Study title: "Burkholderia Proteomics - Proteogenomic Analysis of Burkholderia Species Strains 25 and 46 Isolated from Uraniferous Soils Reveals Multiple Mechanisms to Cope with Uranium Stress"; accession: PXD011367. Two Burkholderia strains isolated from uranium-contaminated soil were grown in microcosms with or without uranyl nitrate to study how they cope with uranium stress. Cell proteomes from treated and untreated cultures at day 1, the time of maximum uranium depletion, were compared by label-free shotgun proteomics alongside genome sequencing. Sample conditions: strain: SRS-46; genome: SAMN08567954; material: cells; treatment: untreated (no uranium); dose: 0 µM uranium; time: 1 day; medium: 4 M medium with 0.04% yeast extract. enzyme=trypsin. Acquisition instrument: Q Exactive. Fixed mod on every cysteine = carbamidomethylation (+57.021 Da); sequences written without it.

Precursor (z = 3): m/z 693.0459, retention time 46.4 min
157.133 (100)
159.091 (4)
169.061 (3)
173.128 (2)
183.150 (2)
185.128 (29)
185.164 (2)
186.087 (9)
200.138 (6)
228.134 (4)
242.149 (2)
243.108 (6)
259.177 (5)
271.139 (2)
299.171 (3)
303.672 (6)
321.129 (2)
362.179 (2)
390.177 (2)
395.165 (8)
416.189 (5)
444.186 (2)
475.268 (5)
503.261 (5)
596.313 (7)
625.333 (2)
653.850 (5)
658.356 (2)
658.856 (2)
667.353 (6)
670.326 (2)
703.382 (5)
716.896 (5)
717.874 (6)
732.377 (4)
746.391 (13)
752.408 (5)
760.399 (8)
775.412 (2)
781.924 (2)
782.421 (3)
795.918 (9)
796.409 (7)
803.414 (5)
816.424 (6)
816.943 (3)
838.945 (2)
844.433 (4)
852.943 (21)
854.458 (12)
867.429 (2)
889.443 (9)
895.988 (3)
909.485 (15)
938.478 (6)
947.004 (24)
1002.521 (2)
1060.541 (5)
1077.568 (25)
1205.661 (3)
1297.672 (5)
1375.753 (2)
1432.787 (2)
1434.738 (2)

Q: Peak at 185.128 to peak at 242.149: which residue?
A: Here the gap is 57.021, a match for glycine (G) with its residue mass of 57.021.

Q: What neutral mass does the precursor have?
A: 2076.116 Da, i.e. (m/z − 1.00728) × 3.

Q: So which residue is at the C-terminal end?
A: Glycine [G].

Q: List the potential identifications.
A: AIGQGFAGGLKPLAEAHGVNIG [very high, 99%]

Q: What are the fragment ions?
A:
| m/z | ion |
|---|---|
| 157.133 | a2 |
| 185.128 | b2 |
| 186.087 | internal GQ |
| 200.138 | internal NI-CO |
| 228.134 | internal NI |
| 242.149 | b3 |
| 243.108 | internal GQG |
| 271.139 | internal GVN |
| 299.171 | internal IGQ |
| 390.177 | internal GQGF |
| 395.165 | internal EAHG |
| 596.313 | y6 |
| 667.353 | y7 |
| 716.896 | y15++ |
| 752.408 | y16++ |
| 816.943 | y17-H2O++ |
| 854.458 | y18++ |
| 867.429 | y9 |
| 909.485 | y19-H2O++ |
| 938.478 | y20-NH3++ |
| 947.004 | y20++ |
| 1060.541 | y11-NH3 |
| 1077.568 | y11 |
| 1205.661 | y12 |
| 1375.753 | y14 |
| 1432.787 | y15 |

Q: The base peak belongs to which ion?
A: The peak at m/z 157.133 belongs to a2, i.e. the first 2 residues (AI), charge 1+, minus CO.